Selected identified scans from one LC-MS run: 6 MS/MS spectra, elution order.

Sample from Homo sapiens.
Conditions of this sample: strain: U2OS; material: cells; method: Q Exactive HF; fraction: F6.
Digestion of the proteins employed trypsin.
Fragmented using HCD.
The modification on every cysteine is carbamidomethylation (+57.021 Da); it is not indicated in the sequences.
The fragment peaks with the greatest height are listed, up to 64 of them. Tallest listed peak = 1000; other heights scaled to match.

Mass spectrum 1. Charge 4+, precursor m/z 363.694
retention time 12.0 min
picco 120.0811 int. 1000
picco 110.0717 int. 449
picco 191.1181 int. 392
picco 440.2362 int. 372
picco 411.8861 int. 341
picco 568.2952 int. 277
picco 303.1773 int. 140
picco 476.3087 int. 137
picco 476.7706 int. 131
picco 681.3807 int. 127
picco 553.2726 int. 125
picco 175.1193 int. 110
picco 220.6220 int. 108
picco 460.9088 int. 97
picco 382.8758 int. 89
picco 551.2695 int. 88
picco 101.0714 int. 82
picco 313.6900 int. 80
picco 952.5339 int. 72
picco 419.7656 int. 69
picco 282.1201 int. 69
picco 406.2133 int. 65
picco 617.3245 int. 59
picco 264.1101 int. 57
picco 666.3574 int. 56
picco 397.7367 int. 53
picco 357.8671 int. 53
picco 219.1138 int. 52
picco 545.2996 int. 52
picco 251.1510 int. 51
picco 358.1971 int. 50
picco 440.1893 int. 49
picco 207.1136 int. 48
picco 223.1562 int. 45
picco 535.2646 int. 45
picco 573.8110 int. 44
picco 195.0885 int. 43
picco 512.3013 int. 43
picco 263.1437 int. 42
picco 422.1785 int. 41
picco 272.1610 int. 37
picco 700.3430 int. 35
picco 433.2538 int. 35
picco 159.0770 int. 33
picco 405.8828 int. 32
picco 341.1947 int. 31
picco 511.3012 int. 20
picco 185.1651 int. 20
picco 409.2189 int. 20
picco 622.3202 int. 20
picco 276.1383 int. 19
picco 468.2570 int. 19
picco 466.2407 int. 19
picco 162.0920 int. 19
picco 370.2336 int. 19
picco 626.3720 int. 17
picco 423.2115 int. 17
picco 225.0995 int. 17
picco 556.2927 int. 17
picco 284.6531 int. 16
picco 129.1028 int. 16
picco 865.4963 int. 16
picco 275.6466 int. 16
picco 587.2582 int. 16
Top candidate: AFSGHSALLQHQR 99%
Bonds covered: 12 of 12; Protein's organism: Homo sapiens
Peaks accounted for: [(175.12, "y1 +R"), (303.18, "y2 +Q"), (440.24, "y3 +H"), (220.62, "y3 2+"), (568.30, "y4 +Q"), (284.65, "y4 2+"), (681.38, "y5 +L"), (341.19, "y5 2+"), (397.74, "y6 2+ +L"), (865.50, "y7 +A"), (433.25, "y7 2+"), (952.53, "y8 +S"), (476.77, "y8 2+"), (545.30, "y9 2+ +H"), (573.81, "y10 2+ +G"), (382.88, "y10 3+"), (617.32, "y11 2+ +S"), (411.89, "y11 3+"), (460.91, "y12 3+ +F"), (219.11, "b2 +AF"), (587.26, "b6"), (423.21, "y3-NH3"), (551.27, "y4-NH3"), (276.14, "y4-NH3 2+"), (468.26, "y8-NH3 2+"), (191.12, "a2"), (159.08, "internal SA"), (195.09, "internal GH"), (225.10, "internal HS"), (264.11, "internal SGH-H2O"), (272.16, "internal SAL"), (282.12, "internal SGH"), (409.22, "internal HSAL"), (101.07, "imm Q"), (110.07, "imm H"), (120.08, "imm F")]

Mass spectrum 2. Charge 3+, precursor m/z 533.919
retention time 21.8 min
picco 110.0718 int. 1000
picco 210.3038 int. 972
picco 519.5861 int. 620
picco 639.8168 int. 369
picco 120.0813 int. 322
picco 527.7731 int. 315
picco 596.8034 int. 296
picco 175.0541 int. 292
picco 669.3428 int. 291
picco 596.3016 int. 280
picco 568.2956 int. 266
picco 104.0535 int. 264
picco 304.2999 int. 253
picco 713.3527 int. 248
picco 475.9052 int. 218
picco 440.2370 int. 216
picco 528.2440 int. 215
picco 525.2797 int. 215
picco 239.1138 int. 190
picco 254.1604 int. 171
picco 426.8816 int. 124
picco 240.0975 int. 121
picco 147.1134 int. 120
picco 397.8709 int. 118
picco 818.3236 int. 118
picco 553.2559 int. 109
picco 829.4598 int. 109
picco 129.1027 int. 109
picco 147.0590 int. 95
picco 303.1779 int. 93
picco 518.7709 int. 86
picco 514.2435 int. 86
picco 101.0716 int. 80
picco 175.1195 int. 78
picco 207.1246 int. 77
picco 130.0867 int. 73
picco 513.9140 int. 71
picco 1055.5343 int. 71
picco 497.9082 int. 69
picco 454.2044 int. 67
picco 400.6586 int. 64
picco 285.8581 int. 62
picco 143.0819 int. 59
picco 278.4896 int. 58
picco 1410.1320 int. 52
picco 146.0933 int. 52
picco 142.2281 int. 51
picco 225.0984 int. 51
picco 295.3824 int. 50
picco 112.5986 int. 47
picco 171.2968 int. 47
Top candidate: [+43.0058]-MFSHGSQLTQHQR 99%
Bonds covered: 10 of 12; Protein's organism: Homo sapiens
Peaks accounted for: [(175.12, "y1 +R"), (303.18, "y2 +Q"), (440.24, "y3 +H"), (568.30, "y4 +Q"), (669.34, "y5 +T"), (527.77, "y9 2+"), (596.30, "y10 2+ +H"), (397.87, "y10 3+"), (639.82, "y11 2+ +S"), (426.88, "y11 3+"), (713.35, "y12 2+ +F"), (475.91, "y12 3+"), (175.05, "b1 +[+43.0058]-M"), (818.32, "b7"), (518.77, "y9-H2O 2+"), (400.66, "b7-H2O 2+"), (147.06, "a1"), (528.24, "parent-NH3 3+"), (225.10, "internal SH"), (101.07, "imm Q"), (104.05, "imm M"), (110.07, "imm H"), (120.08, "imm F"), (596.80, "y10 2+ iso1")]

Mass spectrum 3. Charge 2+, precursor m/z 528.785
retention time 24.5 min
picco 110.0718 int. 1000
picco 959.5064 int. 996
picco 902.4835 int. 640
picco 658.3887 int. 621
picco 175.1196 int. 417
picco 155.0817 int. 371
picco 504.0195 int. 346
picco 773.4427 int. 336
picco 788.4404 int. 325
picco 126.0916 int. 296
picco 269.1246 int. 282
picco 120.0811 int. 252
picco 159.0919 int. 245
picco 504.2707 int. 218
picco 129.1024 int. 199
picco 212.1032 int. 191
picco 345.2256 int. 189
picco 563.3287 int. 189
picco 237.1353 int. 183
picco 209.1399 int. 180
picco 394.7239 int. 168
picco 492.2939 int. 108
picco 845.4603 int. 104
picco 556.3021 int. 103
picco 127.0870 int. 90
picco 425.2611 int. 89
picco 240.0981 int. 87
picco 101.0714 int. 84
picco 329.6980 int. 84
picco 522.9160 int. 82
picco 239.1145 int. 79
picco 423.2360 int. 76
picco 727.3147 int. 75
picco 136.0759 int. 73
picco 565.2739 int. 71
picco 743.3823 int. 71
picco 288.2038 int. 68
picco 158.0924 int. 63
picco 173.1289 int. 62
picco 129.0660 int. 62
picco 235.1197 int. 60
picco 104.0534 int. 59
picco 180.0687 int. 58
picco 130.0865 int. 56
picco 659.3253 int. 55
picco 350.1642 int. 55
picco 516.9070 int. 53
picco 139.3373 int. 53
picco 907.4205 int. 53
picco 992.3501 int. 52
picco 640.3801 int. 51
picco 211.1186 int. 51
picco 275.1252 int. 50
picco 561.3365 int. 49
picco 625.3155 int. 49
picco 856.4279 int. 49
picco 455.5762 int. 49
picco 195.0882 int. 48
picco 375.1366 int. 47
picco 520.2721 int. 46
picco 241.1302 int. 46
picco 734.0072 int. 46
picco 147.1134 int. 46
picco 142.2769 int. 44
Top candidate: PGGGPQAFGIR 99%
Bonds covered: 9 of 10; Protein's organism: Homo sapiens
Peaks accounted for: [(175.12, "y1 +R"), (288.20, "y2 +I"), (345.23, "y3 +G"), (492.29, "y4 +F"), (563.33, "y5 +A"), (788.44, "y7 +PQ"), (394.72, "y7 2+"), (845.46, "y8 +G"), (423.24, "y8 2+"), (902.48, "y9 +G"), (959.51, "y10 +G"), (155.08, "b2 +PG"), (212.10, "b3 +G"), (269.12, "b4 +G"), (565.27, "b7 +PQA"), (158.09, "y1-NH3"), (127.09, "a2"), (241.13, "a4"), (520.27, "parent-NH3 2+"), (101.07, "imm Q"), (120.08, "imm F")]

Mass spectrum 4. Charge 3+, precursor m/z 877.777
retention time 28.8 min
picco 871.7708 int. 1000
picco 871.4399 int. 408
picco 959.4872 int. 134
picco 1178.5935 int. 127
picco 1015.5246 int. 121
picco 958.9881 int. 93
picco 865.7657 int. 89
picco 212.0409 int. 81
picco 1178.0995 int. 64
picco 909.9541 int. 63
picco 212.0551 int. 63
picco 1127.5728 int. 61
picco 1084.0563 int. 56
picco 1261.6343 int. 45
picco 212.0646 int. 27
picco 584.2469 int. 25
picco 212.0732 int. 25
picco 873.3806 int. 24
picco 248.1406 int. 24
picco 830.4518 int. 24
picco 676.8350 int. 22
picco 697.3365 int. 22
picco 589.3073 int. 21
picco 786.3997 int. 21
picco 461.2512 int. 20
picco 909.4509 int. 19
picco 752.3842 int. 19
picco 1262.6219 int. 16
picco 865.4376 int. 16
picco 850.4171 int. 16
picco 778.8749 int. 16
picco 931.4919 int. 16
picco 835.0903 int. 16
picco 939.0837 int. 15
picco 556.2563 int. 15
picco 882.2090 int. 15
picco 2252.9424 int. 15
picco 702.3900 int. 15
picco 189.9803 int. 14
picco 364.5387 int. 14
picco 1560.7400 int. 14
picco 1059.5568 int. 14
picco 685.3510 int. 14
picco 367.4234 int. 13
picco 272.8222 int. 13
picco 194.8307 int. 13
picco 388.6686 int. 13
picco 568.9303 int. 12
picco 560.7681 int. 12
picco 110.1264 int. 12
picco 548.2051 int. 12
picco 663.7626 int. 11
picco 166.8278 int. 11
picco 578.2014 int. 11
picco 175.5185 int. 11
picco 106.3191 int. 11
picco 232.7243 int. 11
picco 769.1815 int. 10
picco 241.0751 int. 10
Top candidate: QFTSHLVTRPSDMAQTQLQSQAR picked at isotope +1 90%
Bonds covered: 14 of 22; Protein's organism: Homo sapiens
Peaks accounted for: [(461.25, "y4"), (589.31, "y5 +Q"), (702.39, "y6 +L"), (830.45, "y7 +Q"), (931.49, "y8 +T"), (1059.56, "y9 +Q"), (1261.63, "y11 +MA"), (1560.74, "y14 +PSD"), (909.45, "y16 2+ +TR"), (958.99, "y17 2+ +V"), (1015.52, "y18 2+ +L"), (1084.06, "y19 2+ +H"), (1127.57, "y20 2+ +S"), (1178.10, "y21 2+ +T"), (685.35, "b12 2+"), (850.42, "b15 2+ +MAQ"), (584.25, "b5-NH3"), (697.34, "b6-NH3"), (676.84, "b12-NH3 2+"), (248.14, "a2"), (871.44, "parent-H2O 3+"), (871.77, "parent-NH3 3+"), (909.95, "y16 2+ iso1"), (959.49, "y17 2+ iso1"), (1178.59, "y21 2+ iso1")]

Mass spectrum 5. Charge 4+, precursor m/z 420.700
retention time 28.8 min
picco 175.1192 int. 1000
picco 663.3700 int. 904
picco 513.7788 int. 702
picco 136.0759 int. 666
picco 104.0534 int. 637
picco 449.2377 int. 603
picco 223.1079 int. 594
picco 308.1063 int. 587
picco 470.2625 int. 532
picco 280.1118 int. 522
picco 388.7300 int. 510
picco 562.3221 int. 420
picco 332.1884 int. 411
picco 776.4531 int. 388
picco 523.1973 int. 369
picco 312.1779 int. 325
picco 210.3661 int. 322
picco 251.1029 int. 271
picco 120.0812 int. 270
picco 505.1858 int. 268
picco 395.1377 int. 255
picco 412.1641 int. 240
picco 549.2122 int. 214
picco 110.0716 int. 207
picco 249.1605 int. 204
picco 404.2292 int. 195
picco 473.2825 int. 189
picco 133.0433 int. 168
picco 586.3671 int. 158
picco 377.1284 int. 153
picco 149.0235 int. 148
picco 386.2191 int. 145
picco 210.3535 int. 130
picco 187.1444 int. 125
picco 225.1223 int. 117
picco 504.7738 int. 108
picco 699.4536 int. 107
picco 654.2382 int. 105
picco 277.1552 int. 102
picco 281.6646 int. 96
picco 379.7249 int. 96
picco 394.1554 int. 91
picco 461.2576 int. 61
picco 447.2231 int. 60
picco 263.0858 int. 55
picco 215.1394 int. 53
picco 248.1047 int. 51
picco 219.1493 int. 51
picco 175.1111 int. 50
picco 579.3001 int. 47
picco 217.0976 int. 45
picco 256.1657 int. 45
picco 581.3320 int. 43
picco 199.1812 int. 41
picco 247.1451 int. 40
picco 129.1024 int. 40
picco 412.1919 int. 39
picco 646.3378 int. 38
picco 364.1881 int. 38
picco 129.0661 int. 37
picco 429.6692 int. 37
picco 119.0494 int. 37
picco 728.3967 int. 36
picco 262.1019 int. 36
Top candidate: CFSQMSYLTIHHR 99%
Bonds covered: 11 of 12; Protein's organism: Homo sapiens
Peaks accounted for: [(175.12, "y1 +R"), (312.18, "y2 +H"), (449.24, "y3 +H"), (225.12, "y3 2+"), (562.32, "y4 +I"), (281.66, "y4 2+"), (663.37, "y5 +T"), (332.19, "y5 2+"), (776.45, "y6 +L"), (388.73, "y6 2+"), (470.26, "y7 2+ +Y"), (513.78, "y8 2+ +S"), (579.30, "y9 2+ +M"), (308.11, "b2 +CF"), (395.14, "b3 +S"), (523.20, "b4 +Q"), (654.24, "b5 +M"), (646.34, "y5-NH3"), (379.72, "y6-H2O 2+"), (461.26, "y7-H2O 2+"), (504.77, "y8-H2O 2+"), (377.13, "b3-H2O"), (505.19, "b4-H2O"), (133.04, "a1"), (280.11, "a2"), (187.14, "internal LT-CO"), (215.14, "internal LT"), (223.11, "internal SY-CO"), (249.16, "internal YL-CO"), (251.10, "internal SY"), (277.16, "internal YL"), (364.19, "internal SYL"), (104.05, "imm M"), (110.07, "imm H"), (120.08, "imm F"), (136.08, "imm Y")]

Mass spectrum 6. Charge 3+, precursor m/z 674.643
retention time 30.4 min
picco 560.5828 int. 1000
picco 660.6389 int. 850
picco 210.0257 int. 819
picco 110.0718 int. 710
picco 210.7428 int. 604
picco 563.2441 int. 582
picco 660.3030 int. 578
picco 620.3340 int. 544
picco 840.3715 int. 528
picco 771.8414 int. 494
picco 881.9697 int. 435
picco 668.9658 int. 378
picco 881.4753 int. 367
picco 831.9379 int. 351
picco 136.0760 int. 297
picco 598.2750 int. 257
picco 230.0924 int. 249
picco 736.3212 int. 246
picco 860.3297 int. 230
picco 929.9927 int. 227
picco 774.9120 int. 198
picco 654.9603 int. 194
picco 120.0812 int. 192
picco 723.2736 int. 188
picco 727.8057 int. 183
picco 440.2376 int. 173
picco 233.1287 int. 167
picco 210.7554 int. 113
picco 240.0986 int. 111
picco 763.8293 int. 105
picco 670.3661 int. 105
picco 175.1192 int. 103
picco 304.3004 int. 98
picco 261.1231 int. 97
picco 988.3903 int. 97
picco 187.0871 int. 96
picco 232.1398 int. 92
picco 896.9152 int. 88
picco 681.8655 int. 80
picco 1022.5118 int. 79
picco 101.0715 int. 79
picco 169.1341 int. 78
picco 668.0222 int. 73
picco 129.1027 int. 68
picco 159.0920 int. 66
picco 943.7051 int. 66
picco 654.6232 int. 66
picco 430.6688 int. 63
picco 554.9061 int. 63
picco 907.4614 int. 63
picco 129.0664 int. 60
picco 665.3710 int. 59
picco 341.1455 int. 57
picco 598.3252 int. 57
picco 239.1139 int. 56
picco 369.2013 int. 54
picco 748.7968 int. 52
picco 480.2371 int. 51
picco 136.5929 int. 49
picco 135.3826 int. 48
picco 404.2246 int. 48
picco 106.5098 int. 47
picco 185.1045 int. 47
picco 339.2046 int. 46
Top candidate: [+43.0058]-WLHAQQVQQHCPMCR 99%
Bonds covered: 9 of 14; Protein's organism: Homo sapiens
Peaks accounted for: [(175.12, "y1 +R"), (563.24, "y4 +PMC"), (723.27, "y5 +C"), (860.33, "y6 +H"), (430.67, "y6 2+"), (988.39, "y7 +Q"), (736.32, "y11 2+"), (771.84, "y12 2+ +A"), (840.37, "y13 2+ +H"), (560.58, "y13 3+"), (896.92, "y14 2+ +L"), (598.28, "y14 3+"), (230.09, "b1 +[+43.0058]-W"), (480.24, "b3 +LH"), (727.81, "y11-NH3 2+"), (668.97, "parent-NH3 3+"), (101.07, "imm Q"), (110.07, "imm H"), (159.09, "imm W")]